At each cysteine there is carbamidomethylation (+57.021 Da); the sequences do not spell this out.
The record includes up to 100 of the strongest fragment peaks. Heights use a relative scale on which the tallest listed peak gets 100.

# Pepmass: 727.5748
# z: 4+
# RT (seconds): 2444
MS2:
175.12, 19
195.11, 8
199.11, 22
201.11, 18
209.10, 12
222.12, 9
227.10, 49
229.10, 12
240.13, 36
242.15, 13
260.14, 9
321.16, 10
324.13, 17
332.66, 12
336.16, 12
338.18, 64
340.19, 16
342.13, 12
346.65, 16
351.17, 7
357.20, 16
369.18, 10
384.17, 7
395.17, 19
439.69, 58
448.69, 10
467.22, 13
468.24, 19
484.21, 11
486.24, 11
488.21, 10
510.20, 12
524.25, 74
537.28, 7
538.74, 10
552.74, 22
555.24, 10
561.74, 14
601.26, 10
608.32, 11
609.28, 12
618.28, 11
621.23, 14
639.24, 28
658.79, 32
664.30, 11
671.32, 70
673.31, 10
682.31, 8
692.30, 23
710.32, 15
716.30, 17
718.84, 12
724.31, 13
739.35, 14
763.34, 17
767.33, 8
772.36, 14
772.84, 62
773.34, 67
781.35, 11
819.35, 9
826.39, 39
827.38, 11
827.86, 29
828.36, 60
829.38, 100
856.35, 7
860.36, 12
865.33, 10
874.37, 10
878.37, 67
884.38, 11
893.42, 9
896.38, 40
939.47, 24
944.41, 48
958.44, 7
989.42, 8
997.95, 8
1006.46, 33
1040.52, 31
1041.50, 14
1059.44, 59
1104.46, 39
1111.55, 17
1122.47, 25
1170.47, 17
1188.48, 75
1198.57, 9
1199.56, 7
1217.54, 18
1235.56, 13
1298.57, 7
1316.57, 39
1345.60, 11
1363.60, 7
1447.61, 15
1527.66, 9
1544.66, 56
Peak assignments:
829.38 y7
1188.48 y10
524.25 y4
671.32 y5
878.37 b8-H2O
773.34 y13^2+ isotope
338.18 y2
772.84 y13^2+
828.36 y14-NH3^2+
1059.44 y9
439.69 b8-H2O^2+
1544.66 y13
227.10 PE internal
944.41 y8
896.38 b8
1316.57 y11
1104.46 b10-H2O
240.13 b2-H2O
1006.46 y17^2+
658.79 y11^2+
827.86 y14-H2O^2+
1122.47 b10
692.30 b6-H2O
199.11 PE-CO internal
552.74 b10-H2O^2+
395.17 DAHA internal
175.12 y1
201.11 PM-CO internal
1217.54 b11-H2O
324.13 DAH internal
1170.47 y10-H2O
763.34 b7-H2O
716.30 PMKEDD internal
346.65 b6-H2O^2+
340.19 PEI internal
357.20 PMK internal
1447.61 y12
561.74 b10^2+
772.36 y6
1235.56 b11
242.15 IQ internal
467.22 y3
724.31 y12^2+
609.28 b11-H2O^2+
342.13 DPE internal
336.16 y5^2+
209.10 AH internal
229.10 PM internal
484.21 b4-H2O
781.35 b7
1345.60 b12-H2O
486.24 PMKE internal
618.28 b11^2+
448.69 b8^2+
369.18 b3-H2O
673.31 b12-H2O^2+
488.21 b9-H2O^2+
601.26 PMKED internal
321.16 y2-NH3
555.24 b5-H2O
1527.66 y13-NH3
260.14 MK internal
893.42 y15^2+
682.31 b12^2+
997.95 y17-NH3^2+
1298.57 y11-H2O
1363.60 b12
Best hit: EKEDAHADPEIQPMKEDDGTFGEYR
Probability: 0.99
Modified residues: none | Formula: C123H183N33O47S | Monoisotopic mass: 2906.2665 Da | Bond coverage: 17 of 24 | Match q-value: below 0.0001 | Precursor neutral mass: 2906.270 Da
Apparently also in the isolation window: AGAGSATLSMAYAGAR [z=2] - y5 537.28, y6 608.32, y7 739.35, y8 826.39, y9 939.47, y10 1040.52, y11 1111.55

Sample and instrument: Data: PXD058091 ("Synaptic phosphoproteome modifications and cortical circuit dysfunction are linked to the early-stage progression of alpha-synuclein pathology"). The specimen is from Mus musculus. The sample: strain: C57; material: sensorimotor cortex homogenate; treatment: alpha-synuclein preformed fibrils; time: 3 months post-injection; extract: phosphopeptide enrichment (PolyMAC). Proteolytic enzyme: trypsin. Which instrument and fragmentation? Orbitrap Fusion Lumos and HCD.